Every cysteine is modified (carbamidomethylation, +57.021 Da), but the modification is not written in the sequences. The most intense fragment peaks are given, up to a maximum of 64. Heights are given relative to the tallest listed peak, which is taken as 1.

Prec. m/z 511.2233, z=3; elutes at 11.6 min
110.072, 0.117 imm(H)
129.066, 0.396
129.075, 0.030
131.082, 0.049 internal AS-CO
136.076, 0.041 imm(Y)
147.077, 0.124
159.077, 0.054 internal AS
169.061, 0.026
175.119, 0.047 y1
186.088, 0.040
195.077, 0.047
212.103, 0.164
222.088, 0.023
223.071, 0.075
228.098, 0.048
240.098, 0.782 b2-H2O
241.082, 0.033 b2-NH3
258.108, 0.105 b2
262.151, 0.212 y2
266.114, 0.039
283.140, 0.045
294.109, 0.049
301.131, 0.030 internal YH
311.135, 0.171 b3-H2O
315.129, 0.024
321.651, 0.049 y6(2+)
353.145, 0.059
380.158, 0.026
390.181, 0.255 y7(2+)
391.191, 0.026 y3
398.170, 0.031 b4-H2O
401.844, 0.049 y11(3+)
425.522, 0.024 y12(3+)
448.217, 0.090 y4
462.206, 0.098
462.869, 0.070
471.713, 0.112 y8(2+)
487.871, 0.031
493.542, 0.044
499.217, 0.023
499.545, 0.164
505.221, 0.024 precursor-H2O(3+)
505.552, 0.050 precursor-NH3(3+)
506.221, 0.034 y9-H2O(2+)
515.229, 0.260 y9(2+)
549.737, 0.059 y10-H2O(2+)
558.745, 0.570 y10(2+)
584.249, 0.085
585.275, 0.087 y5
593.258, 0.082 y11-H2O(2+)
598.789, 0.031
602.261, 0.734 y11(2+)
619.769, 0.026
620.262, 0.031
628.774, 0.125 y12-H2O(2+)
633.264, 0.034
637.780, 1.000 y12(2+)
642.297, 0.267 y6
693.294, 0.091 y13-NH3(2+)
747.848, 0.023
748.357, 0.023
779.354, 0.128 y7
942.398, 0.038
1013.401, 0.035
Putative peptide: EQASSSYHGHGESR
ID confidence: 99%
Next best: n/a
Precursor error: +2.2 ppm | Bonds covered: 12 of 13 | Protein match: Peptidase (WBGene00116896, A0A2A6D0E2) | Location: 235-248 | Taxon: Pristionchus pacificus | Neutral mass: 1530.648 Da

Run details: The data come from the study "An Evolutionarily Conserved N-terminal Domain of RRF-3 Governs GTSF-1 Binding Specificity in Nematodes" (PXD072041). The study covers Caenorhabditis briggsae and Pristionchus pacificus. Conditions of this sample: material: whole animals (gravid adults); genotype: wild type; treatment: IgG control (rabbit IgG); time: adult; extract: immunoprecipitation. Enzymatic digestion was performed using trypsin. Setup: Q Exactive Plus, HCD.